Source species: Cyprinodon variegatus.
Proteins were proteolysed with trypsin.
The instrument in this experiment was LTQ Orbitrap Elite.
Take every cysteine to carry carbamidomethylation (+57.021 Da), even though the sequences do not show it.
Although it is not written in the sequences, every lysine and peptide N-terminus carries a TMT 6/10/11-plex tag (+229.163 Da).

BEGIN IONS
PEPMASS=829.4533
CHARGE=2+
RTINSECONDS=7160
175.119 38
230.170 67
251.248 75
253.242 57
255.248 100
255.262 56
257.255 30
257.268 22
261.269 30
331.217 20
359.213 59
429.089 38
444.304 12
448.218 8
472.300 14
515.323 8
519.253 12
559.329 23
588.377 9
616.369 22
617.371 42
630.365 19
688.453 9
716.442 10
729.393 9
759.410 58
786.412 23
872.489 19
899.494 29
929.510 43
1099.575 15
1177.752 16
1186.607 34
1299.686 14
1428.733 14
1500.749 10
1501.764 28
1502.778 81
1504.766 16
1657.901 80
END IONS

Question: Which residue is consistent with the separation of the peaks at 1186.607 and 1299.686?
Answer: Gap 113.079: leucine or isoleucine (L/I), residue mass 113.084.

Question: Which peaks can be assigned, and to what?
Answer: 175.119 is y1, 448.218 is y4, 519.253 is y5, 729.393 is y7, 786.412 is y8, 899.494 is y9, 1099.575 is y11, 1186.607 is y12, 1299.686 is y13, 359.213 is b1, 472.300 is b2, 559.329 is b3, 630.365 is b4, 759.410 is b5, 872.489 is b6, 929.510 is b7, 331.217 is a1, 444.304 is a2, 1657.901 is precursor, 230.170 is tag ion

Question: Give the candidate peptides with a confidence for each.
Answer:
1) ELSAELGPLAGSER (prob. 99%)